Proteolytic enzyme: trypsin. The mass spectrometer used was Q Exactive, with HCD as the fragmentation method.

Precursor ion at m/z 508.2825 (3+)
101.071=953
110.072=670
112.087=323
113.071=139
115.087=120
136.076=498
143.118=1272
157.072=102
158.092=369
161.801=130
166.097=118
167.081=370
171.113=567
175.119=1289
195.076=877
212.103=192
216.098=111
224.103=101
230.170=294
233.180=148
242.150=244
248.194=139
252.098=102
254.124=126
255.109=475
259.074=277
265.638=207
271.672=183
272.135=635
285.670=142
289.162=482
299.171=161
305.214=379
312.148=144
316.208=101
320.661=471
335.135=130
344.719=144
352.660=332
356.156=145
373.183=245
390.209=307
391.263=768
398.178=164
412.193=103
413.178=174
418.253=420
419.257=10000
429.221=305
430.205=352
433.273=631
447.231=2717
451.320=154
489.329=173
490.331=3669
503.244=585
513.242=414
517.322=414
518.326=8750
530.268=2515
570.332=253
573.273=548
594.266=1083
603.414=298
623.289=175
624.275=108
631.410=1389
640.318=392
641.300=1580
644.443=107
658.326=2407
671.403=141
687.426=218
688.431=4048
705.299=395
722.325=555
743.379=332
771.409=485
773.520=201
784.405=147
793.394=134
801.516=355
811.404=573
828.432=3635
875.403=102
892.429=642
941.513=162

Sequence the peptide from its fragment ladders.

At charge 3+, a precursor m/z of 508.2825 gives a neutral mass of 1521.826 Da.

y series, reading in from the C-terminus, initial value water plus a proton (19.018):
y1 175.119: +156.101 = R
y2 289.162: +114.043 = N
y3 390.209: +101.047 = T
y4 447.231: +57.022 = G
y5 594.266: +147.035 = M(+15.99)
y6 722.325: +128.059 = Q
y8 892.429: +170.104 = a gap (could be A + V, or G + L/I, in either order)
Gap between the last y ion and the whole peptide (MH+): 630.40 = a stretch of undetermined residues

b ladder from the N-terminus, baseline proton = 1.007:
b1 419.257: +418.250 = N with the terminal +304.21
b2 518.326: +99.069 = V
b3 631.410: +113.084 = L/I
b4 688.431: +57.021 = G
b5 801.516: +113.085 = L/I

The peptide [TMTpro]-NVIGLQM[Oxidation]GTNR is the match, with a theoretical mass of 1521.826 Da. Caveat: nothing in these steps tells L from I.

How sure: 99%
Explained peaks: Imm-Q at 101.071, Imm-R-17 at 112.087, IG-28 internal at 143.118, y1-17 at 158.092, IG internal at 171.113, y1 at 175.119, TN internal at 216.098, LQ internal at 242.150, y2-17 at 272.135, y2 at 289.162, GLQ internal at 299.171, whole tag at 305.214, y6-18(2+) at 352.660, y3-17 at 373.183, y3 at 390.209, a1 at 391.263, b1 at 419.257, y4-18 at 429.221, y4-17 at 430.205, y4 at 447.231, a2 at 490.331, b2 at 518.326, y5-64 at 530.268, y5 at 594.266, a3 at 603.414, b3 at 631.410, y6-64 at 658.326, b4-17 at 671.403, b4 at 688.431, y6-17 at 705.299, y6 at 722.325, y7-64 at 771.409, a5 at 773.520, b5 at 801.516, y8-64 at 828.432, y8-17 at 875.403, y8 at 892.429, y9-64 at 941.513